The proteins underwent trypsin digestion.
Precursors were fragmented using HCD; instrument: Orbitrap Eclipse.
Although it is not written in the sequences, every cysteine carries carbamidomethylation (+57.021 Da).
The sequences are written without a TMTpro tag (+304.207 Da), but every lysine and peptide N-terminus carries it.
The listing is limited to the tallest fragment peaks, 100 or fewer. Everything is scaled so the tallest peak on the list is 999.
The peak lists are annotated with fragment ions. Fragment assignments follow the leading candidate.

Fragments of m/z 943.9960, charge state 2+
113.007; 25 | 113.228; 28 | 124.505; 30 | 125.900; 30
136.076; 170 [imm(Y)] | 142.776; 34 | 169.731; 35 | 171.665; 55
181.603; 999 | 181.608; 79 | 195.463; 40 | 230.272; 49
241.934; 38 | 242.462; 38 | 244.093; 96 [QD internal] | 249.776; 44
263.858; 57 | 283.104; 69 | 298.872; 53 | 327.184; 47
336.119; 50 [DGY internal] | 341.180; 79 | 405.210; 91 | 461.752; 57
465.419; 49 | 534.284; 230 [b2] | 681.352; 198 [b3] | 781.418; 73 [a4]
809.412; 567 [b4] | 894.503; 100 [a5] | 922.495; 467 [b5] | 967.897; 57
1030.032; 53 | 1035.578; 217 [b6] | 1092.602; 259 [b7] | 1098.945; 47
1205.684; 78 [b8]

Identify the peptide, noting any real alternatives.
NDFQLIGIQDGYLS
P(correct): 0.99